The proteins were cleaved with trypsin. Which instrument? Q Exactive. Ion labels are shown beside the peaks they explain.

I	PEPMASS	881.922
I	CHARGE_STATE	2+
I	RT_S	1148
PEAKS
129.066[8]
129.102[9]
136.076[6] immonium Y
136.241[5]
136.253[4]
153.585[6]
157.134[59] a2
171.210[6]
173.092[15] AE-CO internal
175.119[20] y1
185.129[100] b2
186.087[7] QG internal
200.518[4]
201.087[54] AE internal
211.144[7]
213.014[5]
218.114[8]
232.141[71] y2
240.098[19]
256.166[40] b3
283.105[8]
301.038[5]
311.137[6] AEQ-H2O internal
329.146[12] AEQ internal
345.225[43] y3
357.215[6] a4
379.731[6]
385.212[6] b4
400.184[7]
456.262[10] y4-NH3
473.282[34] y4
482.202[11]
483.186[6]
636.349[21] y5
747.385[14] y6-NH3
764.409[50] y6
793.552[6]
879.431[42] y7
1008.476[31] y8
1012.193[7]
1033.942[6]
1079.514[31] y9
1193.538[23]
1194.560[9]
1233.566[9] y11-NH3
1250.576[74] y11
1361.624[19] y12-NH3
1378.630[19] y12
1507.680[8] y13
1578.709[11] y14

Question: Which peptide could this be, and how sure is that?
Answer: ALAEQGNAEDQYQLGR
Match confidence: almost certain, 99%
Lower-ranked matches: n/a

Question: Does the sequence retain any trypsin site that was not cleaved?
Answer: Count: 0.

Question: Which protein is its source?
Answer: Beta-lactamase (NITMOv2_1479, A0A0K2GAC8), residues 43 to 58.